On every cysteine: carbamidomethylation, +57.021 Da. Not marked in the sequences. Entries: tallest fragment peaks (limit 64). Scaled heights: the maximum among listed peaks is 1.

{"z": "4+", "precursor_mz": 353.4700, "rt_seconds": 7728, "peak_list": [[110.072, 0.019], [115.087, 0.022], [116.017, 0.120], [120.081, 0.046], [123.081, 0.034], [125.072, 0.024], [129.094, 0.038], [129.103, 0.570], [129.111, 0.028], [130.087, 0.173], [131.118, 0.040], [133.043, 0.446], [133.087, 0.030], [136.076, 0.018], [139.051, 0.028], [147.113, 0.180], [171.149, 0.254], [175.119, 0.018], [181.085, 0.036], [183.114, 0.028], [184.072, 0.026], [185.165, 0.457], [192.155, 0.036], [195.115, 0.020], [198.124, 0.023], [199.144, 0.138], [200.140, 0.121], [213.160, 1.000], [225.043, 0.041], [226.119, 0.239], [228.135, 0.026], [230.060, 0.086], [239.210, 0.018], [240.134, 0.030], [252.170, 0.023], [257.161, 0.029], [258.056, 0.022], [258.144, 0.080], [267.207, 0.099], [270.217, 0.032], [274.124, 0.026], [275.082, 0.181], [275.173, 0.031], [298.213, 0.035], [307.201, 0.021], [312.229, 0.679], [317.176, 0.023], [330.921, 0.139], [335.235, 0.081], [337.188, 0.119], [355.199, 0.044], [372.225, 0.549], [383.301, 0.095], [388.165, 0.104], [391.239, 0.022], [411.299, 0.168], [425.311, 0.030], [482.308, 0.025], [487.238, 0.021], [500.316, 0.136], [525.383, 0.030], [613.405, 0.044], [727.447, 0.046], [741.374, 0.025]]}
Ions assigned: 147.11 [y1 +K] | 275.17 [y2 +Q] | 372.23 [y3 +P] | 500.32 [y4 +K] | 613.41 [y5 +L] | 727.45 [y6 +N] | 213.16 [b2 +LV] | 312.23 [b3 +V] | 411.30 [b4 +V] | 129.10 [y1-H2O] | 130.09 [y1-NH3] | 257.16 [y2-H2O] | 258.14 [y2-NH3] | 355.20 [y3-NH3] | 482.31 [y4-H2O] | 185.17 [a2] | 383.30 [a4] | 171.15 [int. VV-CO] | 198.12 [int. PQ-CO] | 199.14 [int. VV] | 200.14 [int. NL-CO] | 226.12 [int. PQ] | 228.14 [int. NL] | 274.12 [int. LC] | 275.08 [int. CN] | 298.21 [int. VVV] | 388.17 [int. LCN] | 487.24 [int. VLCN] | 133.04 [C(cam) immonium]
Interpretation: LVVVLCNLKPQK (99%)
PTMs: only the fixed ones
Calculated mass: 1409.8428 Da
Mass error: +5.7 ppm
Intensity explained: 80%
Cleavages seen: 9 of 11
Protein: Tyrosine--tRNA ligase, cytoplasmic (YARS1, P54577)
Residues: 419-430
Species: Homo sapiens
Measured neutral mass: 1409.851 Da
Order taken from the database: L1-V2, L5-C6

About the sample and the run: Organism(s): Homo sapiens. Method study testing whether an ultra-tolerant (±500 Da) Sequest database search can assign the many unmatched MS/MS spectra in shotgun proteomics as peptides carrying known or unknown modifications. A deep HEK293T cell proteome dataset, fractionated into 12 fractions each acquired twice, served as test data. Digest: trypsin. MS/MS fragmentation: HCD.